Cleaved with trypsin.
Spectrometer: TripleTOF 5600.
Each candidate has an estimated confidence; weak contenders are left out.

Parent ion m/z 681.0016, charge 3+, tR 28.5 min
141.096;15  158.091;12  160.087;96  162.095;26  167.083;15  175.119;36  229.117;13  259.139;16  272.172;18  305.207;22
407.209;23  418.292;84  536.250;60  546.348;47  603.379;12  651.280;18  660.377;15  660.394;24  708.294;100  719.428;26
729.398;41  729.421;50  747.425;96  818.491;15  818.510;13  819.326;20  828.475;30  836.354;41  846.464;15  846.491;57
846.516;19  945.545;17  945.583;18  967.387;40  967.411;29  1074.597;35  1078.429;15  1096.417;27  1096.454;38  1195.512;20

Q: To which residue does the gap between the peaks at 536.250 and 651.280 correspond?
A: The spacing comes out at 115.030. That corresponds to aspartate (D), residue mass 115.027.

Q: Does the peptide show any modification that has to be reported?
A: Yes. To be listed: an iTRAQ 8-plex tag on the N-terminus.

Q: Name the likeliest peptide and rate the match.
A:
* [iTRAQ8plex]-IQGGSVVEMQGDEMTR - 0.99

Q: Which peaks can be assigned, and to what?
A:
708.294  y6
747.425  b5
418.292  b1
536.250  y4
846.491  b6
729.421  b5-H2O
546.348  b2
836.354  y7
967.387  y8
1096.454  y9
175.119  y1
1074.597  b8
828.475  b6-H2O
719.428  a5
660.394  b4
407.209  y3
819.326  y7-NH3
1195.512  y10
651.280  y5
945.583  b7
259.139  y2-NH3
1078.429  y9-H2O
229.117  internal-VE
603.379  b3
158.091  y1-NH3

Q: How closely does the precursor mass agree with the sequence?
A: From the calculated m/z, 681.0047, an error of -4.6 ppm follows.

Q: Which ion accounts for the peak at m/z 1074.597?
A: m/z 1074.597 corresponds to b8, i.e. the first 8 residues (IQGGSVVE), charge 1+.